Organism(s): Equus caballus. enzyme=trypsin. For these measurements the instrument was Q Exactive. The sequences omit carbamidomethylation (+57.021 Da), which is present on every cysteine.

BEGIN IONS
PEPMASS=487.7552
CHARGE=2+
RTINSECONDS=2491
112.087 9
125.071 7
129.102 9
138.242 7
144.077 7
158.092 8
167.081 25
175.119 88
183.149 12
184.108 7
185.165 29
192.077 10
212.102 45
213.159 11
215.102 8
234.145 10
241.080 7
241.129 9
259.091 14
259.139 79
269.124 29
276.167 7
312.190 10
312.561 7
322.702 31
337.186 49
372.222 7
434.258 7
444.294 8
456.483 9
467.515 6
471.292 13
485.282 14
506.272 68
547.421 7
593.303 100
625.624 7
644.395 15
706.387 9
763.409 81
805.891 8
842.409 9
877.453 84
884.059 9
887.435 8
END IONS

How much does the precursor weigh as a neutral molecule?
Taking the proton mass 1.00728 off the m/z and then multiplying by 2 gives 973.496 Da.

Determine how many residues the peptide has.
A total of 9 residues.

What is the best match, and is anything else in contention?
PNGLSPAYR (confidence 99%)

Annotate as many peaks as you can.
112.087 = imm R-NH3, 158.092 = y1-NH3, 175.119 = y1, 184.108 = a2, 212.102 = b2, 241.129 = a3, 269.124 = b3, 506.272 = y4, 593.303 = y5, 706.387 = y6, 763.409 = y7, 877.453 = y8

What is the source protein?
Alpha-2-HS-glycoprotein (AHSG, A0A5F5Q0V8), residues 20 to 28.

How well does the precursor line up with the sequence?
Theoretical m/z = 487.7563, thus error = -2.3 ppm.

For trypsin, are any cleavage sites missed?
No missed cleavages.